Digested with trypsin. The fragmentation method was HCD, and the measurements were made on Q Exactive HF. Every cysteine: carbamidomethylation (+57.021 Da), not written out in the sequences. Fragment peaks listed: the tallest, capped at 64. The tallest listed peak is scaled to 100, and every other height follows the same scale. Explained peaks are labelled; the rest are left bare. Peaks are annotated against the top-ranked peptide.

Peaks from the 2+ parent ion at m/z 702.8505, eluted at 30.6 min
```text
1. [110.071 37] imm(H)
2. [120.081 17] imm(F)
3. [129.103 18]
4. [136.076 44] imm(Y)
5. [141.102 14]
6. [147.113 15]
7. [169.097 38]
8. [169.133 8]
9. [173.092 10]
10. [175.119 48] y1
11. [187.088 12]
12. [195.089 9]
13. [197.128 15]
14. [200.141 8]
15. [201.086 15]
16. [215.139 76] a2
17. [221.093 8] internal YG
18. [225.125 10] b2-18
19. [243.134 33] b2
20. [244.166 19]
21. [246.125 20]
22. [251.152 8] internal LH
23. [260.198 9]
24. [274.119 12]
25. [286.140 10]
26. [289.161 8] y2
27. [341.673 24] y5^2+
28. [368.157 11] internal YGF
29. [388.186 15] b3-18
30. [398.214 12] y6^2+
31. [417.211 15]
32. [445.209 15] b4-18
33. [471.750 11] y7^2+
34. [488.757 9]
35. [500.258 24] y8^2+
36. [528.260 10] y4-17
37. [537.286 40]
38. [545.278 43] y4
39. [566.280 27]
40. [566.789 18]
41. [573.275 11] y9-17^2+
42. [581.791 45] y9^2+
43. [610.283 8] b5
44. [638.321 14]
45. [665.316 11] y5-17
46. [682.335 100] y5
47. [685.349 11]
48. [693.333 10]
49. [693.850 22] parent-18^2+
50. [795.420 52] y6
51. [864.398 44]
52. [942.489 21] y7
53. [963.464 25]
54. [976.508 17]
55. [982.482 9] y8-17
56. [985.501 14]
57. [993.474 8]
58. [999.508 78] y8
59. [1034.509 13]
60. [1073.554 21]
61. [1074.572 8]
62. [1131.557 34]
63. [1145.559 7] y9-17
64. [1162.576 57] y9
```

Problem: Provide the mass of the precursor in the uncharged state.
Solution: The m/z less the proton mass (1.00728), all multiplied by 2, is 1403.686 Da.

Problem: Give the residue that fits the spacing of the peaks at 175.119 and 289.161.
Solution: The two peaks differ by 114.042; this matches asparagine (N), residue mass 114.043.

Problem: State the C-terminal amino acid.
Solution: Arginine, written R.

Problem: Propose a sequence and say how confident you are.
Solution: ELYGFLHQQNR
Confidence in the match: 0.99
Other candidates: none

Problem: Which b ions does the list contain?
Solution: b2 and b5.